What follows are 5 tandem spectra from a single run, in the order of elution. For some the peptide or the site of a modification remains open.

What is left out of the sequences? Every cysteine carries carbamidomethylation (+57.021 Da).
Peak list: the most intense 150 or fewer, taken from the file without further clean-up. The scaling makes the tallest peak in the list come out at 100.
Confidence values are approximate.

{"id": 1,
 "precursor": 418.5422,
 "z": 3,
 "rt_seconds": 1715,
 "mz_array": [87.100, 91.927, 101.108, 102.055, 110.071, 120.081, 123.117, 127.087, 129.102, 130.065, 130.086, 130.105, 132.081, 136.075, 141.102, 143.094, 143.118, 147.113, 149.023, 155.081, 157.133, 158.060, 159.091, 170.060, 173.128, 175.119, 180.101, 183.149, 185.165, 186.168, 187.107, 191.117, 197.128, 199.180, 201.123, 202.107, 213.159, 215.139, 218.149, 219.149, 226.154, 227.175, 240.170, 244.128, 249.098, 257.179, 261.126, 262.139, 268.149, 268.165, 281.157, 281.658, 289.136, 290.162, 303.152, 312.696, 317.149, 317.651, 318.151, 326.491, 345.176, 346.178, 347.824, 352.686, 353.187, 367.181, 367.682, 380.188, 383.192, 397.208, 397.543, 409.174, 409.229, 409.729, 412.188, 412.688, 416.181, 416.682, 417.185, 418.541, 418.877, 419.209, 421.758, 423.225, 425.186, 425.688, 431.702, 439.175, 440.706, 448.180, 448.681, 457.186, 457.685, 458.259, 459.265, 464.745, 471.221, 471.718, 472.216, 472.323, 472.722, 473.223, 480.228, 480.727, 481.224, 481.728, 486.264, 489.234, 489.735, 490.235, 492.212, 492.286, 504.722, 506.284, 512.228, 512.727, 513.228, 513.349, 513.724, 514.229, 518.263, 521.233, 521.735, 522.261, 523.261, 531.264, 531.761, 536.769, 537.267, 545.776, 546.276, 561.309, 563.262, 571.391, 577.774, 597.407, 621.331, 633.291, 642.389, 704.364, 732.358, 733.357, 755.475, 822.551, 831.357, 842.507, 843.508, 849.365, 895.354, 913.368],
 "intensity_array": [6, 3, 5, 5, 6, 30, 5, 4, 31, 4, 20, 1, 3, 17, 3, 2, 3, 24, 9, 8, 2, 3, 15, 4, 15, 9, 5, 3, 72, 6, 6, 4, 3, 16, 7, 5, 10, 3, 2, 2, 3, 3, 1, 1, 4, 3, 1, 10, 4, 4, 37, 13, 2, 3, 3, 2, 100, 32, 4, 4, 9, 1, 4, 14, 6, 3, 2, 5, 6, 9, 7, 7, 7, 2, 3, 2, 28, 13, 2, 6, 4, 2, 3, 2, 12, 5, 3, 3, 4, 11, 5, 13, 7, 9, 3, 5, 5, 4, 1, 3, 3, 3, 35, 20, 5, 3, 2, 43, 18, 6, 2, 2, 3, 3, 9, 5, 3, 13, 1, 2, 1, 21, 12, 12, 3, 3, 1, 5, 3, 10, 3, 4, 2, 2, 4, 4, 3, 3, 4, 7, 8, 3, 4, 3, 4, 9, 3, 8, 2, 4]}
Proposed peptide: VLPGIDVLM(ox)DK, carrying a calcium ion in place of two protons (+37.947 Da) at an undetermined site 90%
Measured neutral mass: 1252.605 Da
Interpreted peaks: 101.108 K immonium; 129.102 y1-H2O+; 130.086 y1-NH3+; 130.105 y1-H2O+ 13C; 147.113 y1+; 185.165 a2+; 186.168 a2+ 13C; 213.159 b2+; 244.128 y2-H2O+; 262.139 y2+; 268.165 internal-LPG; 345.176 y3-CH4SO+; 346.178 y3-CH4SO+ 13C; 347.824 y9+++; 397.208 precursor-CH4SO+++; 397.543 precursor-CH4SO+++ 13C; 409.174 y3+; 418.541 precursor+++; 418.877 precursor+++ 13C; 419.209 precursor+++ 13C2; 458.259 y4-CH4SO+; 459.265 y4-CH4SO+ 13C; 489.234 y9-CH4SO++; 489.735 y9-CH4SO++ 13C; 490.235 y9-CH4SO++ 13C2; 512.228 y9-H2O++; 512.727 y9-H2O++ 13C; 513.228 y9-H2O++ 13C2; 521.233 y9++; 521.735 y9++ 13C; 522.261 y4+; 523.261 y4+ 13C; 545.776 y10-CH4SO++; 546.276 y10-CH4SO++ 13C; 577.774 y10++; 621.331 y5+; 633.291 b6+; 704.364 a7+; 732.358 b7+; 733.357 b7+ 13C

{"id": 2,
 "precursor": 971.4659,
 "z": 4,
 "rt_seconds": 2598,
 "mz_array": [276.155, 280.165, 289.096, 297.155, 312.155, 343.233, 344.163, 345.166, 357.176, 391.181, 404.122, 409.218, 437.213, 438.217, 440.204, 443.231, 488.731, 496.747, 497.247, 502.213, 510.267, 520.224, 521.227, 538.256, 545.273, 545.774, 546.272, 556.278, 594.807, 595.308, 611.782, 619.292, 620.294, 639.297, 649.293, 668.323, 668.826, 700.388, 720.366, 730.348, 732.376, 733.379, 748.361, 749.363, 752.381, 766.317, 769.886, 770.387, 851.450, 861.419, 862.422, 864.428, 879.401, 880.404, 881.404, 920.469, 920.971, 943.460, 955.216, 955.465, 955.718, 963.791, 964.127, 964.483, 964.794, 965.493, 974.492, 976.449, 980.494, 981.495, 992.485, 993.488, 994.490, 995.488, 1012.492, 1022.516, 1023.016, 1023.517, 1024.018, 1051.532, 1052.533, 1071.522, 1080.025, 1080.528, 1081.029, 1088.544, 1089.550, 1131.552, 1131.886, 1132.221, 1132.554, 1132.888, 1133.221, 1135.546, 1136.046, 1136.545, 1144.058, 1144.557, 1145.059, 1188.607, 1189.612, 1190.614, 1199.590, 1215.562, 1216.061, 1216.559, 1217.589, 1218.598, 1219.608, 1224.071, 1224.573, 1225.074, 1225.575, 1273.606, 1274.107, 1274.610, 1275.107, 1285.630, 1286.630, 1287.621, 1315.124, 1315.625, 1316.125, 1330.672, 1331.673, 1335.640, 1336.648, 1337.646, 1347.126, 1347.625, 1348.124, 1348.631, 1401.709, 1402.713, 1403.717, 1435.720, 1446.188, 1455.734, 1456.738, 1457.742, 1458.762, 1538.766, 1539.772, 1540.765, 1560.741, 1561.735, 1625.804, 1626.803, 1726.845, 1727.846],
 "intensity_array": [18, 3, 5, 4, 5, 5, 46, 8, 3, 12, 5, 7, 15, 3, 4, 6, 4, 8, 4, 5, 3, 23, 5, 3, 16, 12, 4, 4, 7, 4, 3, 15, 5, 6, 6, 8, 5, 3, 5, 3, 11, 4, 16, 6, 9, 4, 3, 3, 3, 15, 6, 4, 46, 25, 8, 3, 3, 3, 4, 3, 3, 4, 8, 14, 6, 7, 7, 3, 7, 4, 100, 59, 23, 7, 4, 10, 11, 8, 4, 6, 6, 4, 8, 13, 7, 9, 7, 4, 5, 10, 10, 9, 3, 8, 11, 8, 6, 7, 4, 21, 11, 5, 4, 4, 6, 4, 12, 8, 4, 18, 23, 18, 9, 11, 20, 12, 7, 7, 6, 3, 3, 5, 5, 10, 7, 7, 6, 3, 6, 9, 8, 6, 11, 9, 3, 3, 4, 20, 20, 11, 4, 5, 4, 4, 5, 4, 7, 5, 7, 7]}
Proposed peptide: IGEHPDVMLPVM(ox)VCQDGFITSHAIENIELVEDEK as its M+2 isotope 99%
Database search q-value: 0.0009
Measured neutral mass: 3881.834 Da (M+2 peak)
Residues the ladder does not order: I1-H4, P5-D6, G17-F18, N26-I27, E33-K34
Interpreted peaks: 276.155 y2+; 289.096 internal-CQ; 312.155 internal-PDV; 344.163 internal-PVM(ox); 345.166 internal-PVM(ox) 13C; 357.176 internal-IEN; 391.181 y3+; 404.122 internal-CQD; 409.218 a4+; 437.213 b4+; 438.217 b4+ 13C; 440.204 b8++; 443.231 internal-PVM(ox)V; 496.747 b9++; 497.247 b9++ 13C; 502.213 y4-H2O+; 520.224 y4+; 521.227 y4+ 13C; 545.273 b10++; 545.774 b10++ 13C; 546.272 b10++ 13C2; 556.278 internal-PDVML; 594.807 b11++; 595.308 b11++ 13C; 619.292 y5+; 620.294 y5+ 13C; 649.293 b6+; 668.323 b12++; 668.826 b12++ 13C; 720.366 a7+; 730.348 b7-H2O+; 732.376 y6+; 733.379 y6+ 13C; 748.361 b7+; 749.363 b7+ 13C; 769.886 y13++; 770.387 y13++ 13C; 861.419 y7+; 862.422 y7+ 13C; 879.401 b8+; 880.404 b8+ 13C; 881.404 b8+ 13C2; 920.469 y16++; 920.971 y16++ 13C; 963.791 y25+++; 964.127 y25+++ 13C; 992.485 b9+; 993.488 b9+ 13C; 994.490 b9+ 13C2; 995.488 b9+ 13C3; 1022.516 y18++; 1023.016 y18++ 13C; 1023.517 y18++ 13C2; 1024.018 y18++ 13C3; 1071.522 b10-H2O+; 1080.025 y19++; 1080.528 y19++ 13C; 1081.029 y19++ 13C2; 1088.544 y9+; 1089.550 y9+ 13C; 1135.546 y20-NH3++; 1136.046 y20-NH3++ 13C; 1136.545 y20-NH3++ 13C2; 1144.058 y20++; 1144.557 y20++ 13C; 1145.059 y20++ 13C2; 1188.607 b11+; 1189.612 b11+ 13C; 1190.614 b11+ 13C2; 1215.562 y21-NH3++; 1216.061 y21-NH3++ 13C; 1216.559 y21-NH3++ 13C2; 1217.589 y10+; 1218.598 y10+ 13C; 1219.608 y10+ 13C2; 1224.071 y21++; 1224.573 y21++ 13C; 1225.074 y21++ 13C2; 1225.575 y21++ 13C3; 1273.606 y22++; 1274.107 y22++ 13C; 1274.610 y22++ 13C2; 1275.107 y22++ 13C3; 1315.124 y23-CH4SO++; 1315.625 y23-CH4SO++ 13C; 1316.125 y23-CH4SO++ 13C2; 1330.672 y11+; 1331.673 y11+ 13C; 1335.640 b12+; 1336.648 b12+ 13C; 1337.646 b12+ 13C2; 1347.126 y23++; 1347.625 y23++ 13C; 1348.124 y23++ 13C2; 1348.631 y23++ 13C3; 1401.709 y12+; 1402.713 y12+ 13C; 1403.717 y12+ 13C2; 1538.766 y13+; 1539.772 y13+ 13C; 1540.765 y13+ 13C2; 1625.804 y14+; 1626.803 y14+ 13C; 1726.845 y15+; 1727.846 y15+ 13C

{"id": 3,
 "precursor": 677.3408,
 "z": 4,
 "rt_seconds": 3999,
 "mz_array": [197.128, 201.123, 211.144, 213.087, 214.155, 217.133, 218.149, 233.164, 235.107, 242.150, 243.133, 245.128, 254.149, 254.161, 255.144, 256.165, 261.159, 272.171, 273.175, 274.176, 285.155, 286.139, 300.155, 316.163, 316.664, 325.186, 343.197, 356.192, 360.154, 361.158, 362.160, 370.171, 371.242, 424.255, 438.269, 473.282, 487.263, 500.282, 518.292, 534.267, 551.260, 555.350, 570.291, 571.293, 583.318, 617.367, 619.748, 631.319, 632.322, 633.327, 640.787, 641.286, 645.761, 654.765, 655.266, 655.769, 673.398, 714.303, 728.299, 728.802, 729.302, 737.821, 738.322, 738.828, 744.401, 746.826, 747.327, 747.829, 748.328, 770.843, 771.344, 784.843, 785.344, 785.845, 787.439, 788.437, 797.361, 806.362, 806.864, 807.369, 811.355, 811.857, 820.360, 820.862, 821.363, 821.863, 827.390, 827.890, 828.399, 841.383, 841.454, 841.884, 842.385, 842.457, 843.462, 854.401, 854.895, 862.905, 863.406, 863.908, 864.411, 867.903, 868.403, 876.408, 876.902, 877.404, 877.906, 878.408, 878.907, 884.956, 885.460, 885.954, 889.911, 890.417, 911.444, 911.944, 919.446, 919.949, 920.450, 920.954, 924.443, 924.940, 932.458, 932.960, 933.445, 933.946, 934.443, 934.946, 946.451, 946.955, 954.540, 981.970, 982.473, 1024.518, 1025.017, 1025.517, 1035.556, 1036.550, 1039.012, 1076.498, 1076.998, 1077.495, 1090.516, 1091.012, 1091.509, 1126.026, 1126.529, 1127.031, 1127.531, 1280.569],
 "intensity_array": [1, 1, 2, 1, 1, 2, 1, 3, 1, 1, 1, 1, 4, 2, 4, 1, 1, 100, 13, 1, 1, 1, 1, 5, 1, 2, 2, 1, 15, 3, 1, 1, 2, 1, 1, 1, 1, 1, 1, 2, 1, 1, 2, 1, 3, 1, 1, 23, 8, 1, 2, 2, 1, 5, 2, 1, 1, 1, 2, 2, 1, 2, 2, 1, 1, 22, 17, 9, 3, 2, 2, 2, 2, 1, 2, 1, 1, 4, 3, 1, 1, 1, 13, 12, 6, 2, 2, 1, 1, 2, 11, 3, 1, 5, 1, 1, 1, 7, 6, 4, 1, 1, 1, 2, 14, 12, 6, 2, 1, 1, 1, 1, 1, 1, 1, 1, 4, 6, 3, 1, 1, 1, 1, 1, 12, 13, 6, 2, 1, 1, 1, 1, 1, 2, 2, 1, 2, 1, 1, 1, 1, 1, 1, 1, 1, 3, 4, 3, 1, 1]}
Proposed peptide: AIASLVSDEELNPDFILPLPFDPR plus a potassium ion in place of a proton (+37.956 Da), site not determined 40% or other 60%
Measured neutral mass: 2705.334 Da
Interpreted peaks: 201.123 internal-SL; 211.144 internal-LP; 213.087 internal-PD; 217.133 internal-PF-CO; 233.164 internal-FI-CO; 245.128 internal-PF; 254.161 y2-H2O+; 255.144 y2-NH3+; 256.165 b3+; 261.159 internal-FI; 272.171 y2+; 273.175 y2+ 13C; 274.176 y2+ 13C2; 316.163 y5++; 316.664 y5++ 13C; 325.186 b4-H2O+; 343.197 b4+; 360.154 internal-PDF; 361.158 internal-PDF 13C; 362.160 internal-PDF 13C2; 370.171 y3-NH3+; 438.269 b5-H2O+; 534.267 y4+; 555.350 b6+; 570.291 internal-PLPFD; 571.293 internal-PLPFD 13C; 631.319 y5+; 632.322 y5+ 13C; 633.327 y5+ 13C2; 744.401 y6+; 841.454 y7+; 842.457 y7+ 13C; 843.462 y7+ 13C2; 954.540 y8+; 1076.498 y18++; 1076.998 y18++ 13C; 1077.495 y18++ 13C2; 1126.026 y19++; 1126.529 y19++ 13C; 1127.031 y19++ 13C2; 1127.531 y19++ 13C3; 1280.569 b12+

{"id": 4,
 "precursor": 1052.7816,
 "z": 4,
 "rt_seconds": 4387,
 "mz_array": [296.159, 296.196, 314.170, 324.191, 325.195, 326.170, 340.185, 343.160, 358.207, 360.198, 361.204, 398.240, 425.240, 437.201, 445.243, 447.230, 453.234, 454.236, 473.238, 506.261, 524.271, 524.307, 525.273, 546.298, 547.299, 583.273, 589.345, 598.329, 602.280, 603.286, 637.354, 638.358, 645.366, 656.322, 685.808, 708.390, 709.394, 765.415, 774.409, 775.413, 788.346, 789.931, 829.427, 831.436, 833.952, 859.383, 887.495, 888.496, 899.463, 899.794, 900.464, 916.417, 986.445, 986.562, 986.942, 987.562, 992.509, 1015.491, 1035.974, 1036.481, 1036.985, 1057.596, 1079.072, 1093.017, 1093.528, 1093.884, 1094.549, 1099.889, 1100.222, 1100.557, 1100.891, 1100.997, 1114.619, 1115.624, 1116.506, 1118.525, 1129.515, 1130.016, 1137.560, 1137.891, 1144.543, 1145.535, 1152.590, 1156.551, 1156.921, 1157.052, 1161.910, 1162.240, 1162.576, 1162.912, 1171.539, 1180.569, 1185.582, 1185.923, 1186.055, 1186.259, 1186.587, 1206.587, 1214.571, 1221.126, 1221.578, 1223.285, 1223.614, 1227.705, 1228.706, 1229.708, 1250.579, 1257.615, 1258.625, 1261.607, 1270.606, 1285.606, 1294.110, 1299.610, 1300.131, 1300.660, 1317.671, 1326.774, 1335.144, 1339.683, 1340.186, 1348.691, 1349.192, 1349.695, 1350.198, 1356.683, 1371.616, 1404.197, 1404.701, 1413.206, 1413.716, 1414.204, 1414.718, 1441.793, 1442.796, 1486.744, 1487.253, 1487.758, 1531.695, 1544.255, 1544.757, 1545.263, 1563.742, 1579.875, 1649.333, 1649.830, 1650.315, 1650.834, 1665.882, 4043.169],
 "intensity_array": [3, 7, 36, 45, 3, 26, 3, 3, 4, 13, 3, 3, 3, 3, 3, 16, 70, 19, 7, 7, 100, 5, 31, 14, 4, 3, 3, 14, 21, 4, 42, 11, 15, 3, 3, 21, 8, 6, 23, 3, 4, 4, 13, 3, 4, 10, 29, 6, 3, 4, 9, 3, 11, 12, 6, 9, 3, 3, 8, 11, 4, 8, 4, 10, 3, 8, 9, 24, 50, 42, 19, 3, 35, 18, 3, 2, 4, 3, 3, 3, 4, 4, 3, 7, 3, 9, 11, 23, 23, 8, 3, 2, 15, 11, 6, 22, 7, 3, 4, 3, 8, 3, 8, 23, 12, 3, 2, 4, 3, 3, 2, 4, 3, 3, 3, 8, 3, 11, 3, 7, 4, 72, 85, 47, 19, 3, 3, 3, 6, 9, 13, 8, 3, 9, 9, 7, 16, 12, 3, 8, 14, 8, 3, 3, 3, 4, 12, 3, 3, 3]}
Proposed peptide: Q(deam)VIAALANEPLDFEPGTHFQYSLSHDVLGAVIEVVSGQR 45% or QVIAALAN(deam)EPLDFEPGTHFQYSLSHDVLGAVIEVVSGQR 40%
Measured neutral mass: 4207.097 Da
Interpreted peaks (best match): 324.191 b3-H2O+; 325.195 b3-H2O+ 13C; 326.170 internal-PLD; 340.185 internal-EPL; 360.198 y3+; 361.204 y3+ 13C; 447.230 y4+; 473.238 internal-PLDF; 546.298 y5+; 547.299 y5+ 13C; 602.280 internal-PLDFE; 603.286 internal-PLDFE 13C; 645.366 y6+; 765.415 b8-NH3+; 774.409 y7+; 775.413 y7+ 13C; 789.931 y15++; 887.495 y8+; 888.496 y8+ 13C; 899.463 y25+++; 899.794 y25+++ 13C; 986.562 y9+; 987.562 y9+ 13C; 1057.596 y10+; 1079.072 y20++; 1099.889 y30+++; 1100.222 y30+++ 13C; 1100.557 y30+++ 13C2; 1100.891 y30+++ 13C3; 1114.619 y11+; 1115.624 y11+ 13C; 1152.590 y21++; 1206.587 b22-H2O++; 1221.126 y22++; 1227.705 y12+; 1228.706 y12+ 13C; 1229.708 y12+ 13C2; 1326.774 y13+; 1339.683 y25-H2O++; 1340.186 y25-H2O++ 13C; 1348.691 y25++; 1349.192 y25++ 13C; 1349.695 y25++ 13C2; 1350.198 y25++ 13C3; 1404.197 y26-H2O++; 1404.701 y26-NH3++; 1413.206 y26++; 1413.716 y26++ 13C; 1441.793 y14+; 1442.796 y14+ 13C; 1486.744 y27++; 1487.253 y27++ 13C; 1487.758 y27++ 13C2; 1544.255 y28++; 1544.757 y28++ 13C; 1545.263 y28++ 13C2; 1649.333 y30++; 1649.830 y30++ 13C; 1665.882 y16+

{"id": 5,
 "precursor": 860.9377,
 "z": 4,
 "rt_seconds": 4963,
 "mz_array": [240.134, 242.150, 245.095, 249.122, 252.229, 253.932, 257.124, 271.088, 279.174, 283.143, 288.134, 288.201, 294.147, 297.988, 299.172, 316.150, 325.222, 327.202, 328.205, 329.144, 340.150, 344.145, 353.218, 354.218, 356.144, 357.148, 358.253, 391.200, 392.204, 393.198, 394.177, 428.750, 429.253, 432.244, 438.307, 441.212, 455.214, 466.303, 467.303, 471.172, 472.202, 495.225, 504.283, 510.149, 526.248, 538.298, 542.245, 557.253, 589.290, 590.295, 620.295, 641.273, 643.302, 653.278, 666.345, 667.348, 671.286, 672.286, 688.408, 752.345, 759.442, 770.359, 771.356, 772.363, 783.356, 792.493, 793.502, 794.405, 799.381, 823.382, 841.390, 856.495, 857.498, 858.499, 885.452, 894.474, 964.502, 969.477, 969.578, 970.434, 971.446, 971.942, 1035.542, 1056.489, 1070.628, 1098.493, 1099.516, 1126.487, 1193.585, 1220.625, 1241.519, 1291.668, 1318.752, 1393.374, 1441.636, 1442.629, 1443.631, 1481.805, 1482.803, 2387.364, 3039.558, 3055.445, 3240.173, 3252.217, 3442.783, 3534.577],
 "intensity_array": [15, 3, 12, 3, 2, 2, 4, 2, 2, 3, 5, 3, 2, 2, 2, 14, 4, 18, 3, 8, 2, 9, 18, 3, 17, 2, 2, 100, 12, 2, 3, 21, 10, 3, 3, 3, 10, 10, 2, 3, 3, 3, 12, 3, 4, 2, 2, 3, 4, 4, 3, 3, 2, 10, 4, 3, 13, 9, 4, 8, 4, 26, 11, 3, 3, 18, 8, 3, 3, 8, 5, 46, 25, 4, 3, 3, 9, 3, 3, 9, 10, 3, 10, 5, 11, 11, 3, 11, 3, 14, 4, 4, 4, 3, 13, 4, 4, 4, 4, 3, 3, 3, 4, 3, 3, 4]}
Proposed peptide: TVDPEEVAEQLDDIVGTFYTFTLPAALIPM(ox)K as its M+1 isotope 99%
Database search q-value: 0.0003
Measured neutral mass: 3439.722 Da (M+1 peak)
Residues the ladder does not order: T1-D3, P4-E5, L11-D13, I14-F18, T20-F21, A26-L27, M30-K31
Interpreted peaks: 240.134 internal-PAA; 242.150 internal-QL; 245.095 internal-PM(ox); 249.122 internal-TF; 294.147 y2+; 316.150 b3+; 327.202 y3-CH4SO+; 328.205 y3-CH4SO+ 13C; 329.144 internal-AEQ; 344.145 internal-LDD; 353.218 internal-LPAA; 354.218 internal-LPAA 13C; 356.144 internal-PEE; 357.148 internal-PEE 13C; 391.200 y3+; 392.204 y3+ 13C; 428.750 y8++; 429.253 y8++ 13C; 455.214 internal-PEEV; 466.303 internal-PAALI; 467.303 internal-PAALI 13C; 471.172 internal-DPEE; 472.202 internal-QLDD; 504.283 y4+; 526.248 internal-PEEVA; 542.245 b5+; 653.278 b6-H2O+; 671.286 b6+; 672.286 b6+ 13C; 688.408 y6+; 752.345 b7-H2O+; 759.442 y7+; 770.359 b7+; 771.356 b7+ 13C; 772.363 b7+ 13C2; 792.493 y8-CH4SO+; 793.502 y8-CH4SO+ 13C; 823.382 b8-H2O+; 841.390 b8+; 856.495 y8+; 857.498 y8+ 13C; 858.499 y8+ 13C2; 969.578 y9+; 970.434 b9+; 1070.628 y10+; 1098.493 b10+; 1318.752 y12+; 1441.636 b13+; 1442.629 b13+ 13C; 1443.631 b13+ 13C2; 1481.805 y13+; 1482.803 y13+ 13C

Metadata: The protein sample was treated with trypsin for digestion. Acquisition details: instrument Q Exactive, fragmentation HCD.